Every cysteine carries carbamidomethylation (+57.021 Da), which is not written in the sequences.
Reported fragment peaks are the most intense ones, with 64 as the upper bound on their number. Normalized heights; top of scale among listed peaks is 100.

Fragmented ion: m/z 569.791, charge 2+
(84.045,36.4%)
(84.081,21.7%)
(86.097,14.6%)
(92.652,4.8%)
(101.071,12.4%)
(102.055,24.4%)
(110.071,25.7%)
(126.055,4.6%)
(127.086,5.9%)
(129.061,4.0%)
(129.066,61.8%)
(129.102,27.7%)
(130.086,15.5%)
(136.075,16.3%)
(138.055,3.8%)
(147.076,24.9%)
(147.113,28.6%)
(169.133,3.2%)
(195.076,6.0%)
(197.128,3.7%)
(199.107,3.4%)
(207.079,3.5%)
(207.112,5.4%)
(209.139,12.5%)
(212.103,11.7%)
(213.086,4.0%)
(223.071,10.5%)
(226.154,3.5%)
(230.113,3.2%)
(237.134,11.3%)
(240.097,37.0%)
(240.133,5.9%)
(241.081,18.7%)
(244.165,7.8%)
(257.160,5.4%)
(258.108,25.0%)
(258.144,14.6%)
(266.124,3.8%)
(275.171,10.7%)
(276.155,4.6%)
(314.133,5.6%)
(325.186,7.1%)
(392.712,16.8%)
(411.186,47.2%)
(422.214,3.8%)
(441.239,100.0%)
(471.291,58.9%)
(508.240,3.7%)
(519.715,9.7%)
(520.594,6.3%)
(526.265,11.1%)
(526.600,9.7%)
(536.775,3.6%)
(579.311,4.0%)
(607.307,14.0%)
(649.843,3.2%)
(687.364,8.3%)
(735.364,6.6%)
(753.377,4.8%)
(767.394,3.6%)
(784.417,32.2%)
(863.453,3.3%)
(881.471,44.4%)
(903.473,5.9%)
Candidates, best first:
* EQPPTDPVQK, high
Mods: none | Formula: C49H79N13O18 | Theoretical neutral mass: 1137.5666 Da | Intensity explained: 67% | Organism: Sparus aurata | Observed mass: 1137.567 Da
Fragment annotation: 84.045 -> E-H2O immonium, 84.081 -> K-NH3 immonium, 101.071 -> Q immonium, 102.055 -> a1, 129.102 -> y1-H2O, 130.086 -> y1-NH3, 147.113 -> y1, 169.133 -> PV-CO internal, 197.128 -> PV internal, 199.107 -> PT internal, 213.086 -> DP internal, 230.113 -> a2, 240.097 -> b2-H2O, 241.081 -> b2-NH3, 257.160 -> y2-H2O, 258.108 -> b2, 258.144 -> y2-NH3, 275.171 -> y2, 314.133 -> PTD internal, 325.186 -> PVQ internal, 392.712 -> y7++, 411.186 -> PPTD internal, 441.239 -> y8++, 471.291 -> y4, 508.240 -> PPTDP internal, 607.307 -> PPTDPV internal, 687.364 -> y6, 767.394 -> y7-NH3, 784.417 -> y7, 863.453 -> y8-H2O, 881.471 -> y8

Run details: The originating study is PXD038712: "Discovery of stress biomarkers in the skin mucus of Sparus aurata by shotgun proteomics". The specimen is from Sparus aurata. Sample details: material: skin mucus; treatment: hypoxia. The proteins underwent trypsin digestion. The mass spectrometer was Q Exactive.